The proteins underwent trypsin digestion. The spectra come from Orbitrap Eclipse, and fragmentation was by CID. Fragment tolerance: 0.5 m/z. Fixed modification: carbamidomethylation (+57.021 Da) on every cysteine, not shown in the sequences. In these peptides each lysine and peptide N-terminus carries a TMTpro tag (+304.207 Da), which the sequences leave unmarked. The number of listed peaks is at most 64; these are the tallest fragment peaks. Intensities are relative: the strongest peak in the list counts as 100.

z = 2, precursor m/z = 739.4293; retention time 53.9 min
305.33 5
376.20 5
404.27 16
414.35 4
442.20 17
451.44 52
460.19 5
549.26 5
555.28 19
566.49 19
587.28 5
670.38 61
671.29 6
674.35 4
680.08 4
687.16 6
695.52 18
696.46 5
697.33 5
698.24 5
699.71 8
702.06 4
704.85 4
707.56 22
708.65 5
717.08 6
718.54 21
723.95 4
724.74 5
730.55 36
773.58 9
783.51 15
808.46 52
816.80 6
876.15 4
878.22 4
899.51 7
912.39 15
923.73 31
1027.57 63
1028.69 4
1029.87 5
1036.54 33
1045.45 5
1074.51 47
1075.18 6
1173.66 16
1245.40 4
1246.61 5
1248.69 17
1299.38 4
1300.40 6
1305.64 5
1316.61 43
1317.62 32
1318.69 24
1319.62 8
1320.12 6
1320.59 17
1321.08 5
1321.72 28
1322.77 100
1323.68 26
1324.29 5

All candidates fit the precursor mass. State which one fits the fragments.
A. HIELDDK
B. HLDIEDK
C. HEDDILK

Answer: B (HLDIEDK). Matched b and y ions: 8 for A, 13 for B and 4 for C.

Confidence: high
Peak annotations:
a_1: 414.35
b_1: 442.20
y_1: 451.44
y_2-NH3: 549.26
b_2: 555.28
y_2: 566.49
b_3: 670.38
b_3 13C: 671.29
y_3: 695.52
y_3 13C: 696.46
precursor-H2O^2+: 730.55
b_4: 783.51
y_4: 808.46
b_5: 912.39
y_5: 923.73
b_6: 1027.57
b_6 13C: 1028.69
y_6: 1036.54